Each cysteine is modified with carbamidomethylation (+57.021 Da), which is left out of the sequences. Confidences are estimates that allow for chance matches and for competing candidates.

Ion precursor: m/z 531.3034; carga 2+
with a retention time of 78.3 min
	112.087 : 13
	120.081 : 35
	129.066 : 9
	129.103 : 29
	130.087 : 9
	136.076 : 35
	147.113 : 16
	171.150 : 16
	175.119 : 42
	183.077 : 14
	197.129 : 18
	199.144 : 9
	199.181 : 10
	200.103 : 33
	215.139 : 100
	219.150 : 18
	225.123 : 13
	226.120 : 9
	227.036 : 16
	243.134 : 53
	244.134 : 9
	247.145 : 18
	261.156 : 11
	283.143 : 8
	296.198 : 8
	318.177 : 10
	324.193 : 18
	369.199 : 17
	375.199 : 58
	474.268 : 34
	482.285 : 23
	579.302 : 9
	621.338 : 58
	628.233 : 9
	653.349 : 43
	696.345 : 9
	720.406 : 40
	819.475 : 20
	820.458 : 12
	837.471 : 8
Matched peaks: 147.113 -> y1 | 261.156 -> y2 | 318.177 -> y3 | 375.199 -> y4 | 474.268 -> y5 | 621.338 -> y6 | 720.406 -> y7 | 819.475 -> y8 | 243.134 -> b2 | 129.103 -> y1-H2O | 130.087 -> y1-NH3 | 225.123 -> b2-H2O | 324.193 -> b3-H2O | 215.139 -> a2 | 171.150 -> int(VV-CO) | 199.144 -> int(VV) | 219.150 -> int(VF-CO) | 247.145 -> int(VF) | 120.081 -> imm F
Peptide matches:
* ELVVFVGGNK	99%
PTMs: none; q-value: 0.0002; Precursor neutral mass: 1060.592 Da; Residues whose order the peaks leave open: E1-L2

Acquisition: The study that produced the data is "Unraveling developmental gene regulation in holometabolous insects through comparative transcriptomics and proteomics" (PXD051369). Species of origin: Bombyx mori. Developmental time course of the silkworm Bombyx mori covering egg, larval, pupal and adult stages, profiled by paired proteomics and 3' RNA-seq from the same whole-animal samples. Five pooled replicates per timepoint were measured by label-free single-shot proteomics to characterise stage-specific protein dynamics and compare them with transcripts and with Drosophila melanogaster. Digested with trypsin. Fragmentation by HCD; spectra measured on Orbitrap Exploris 480.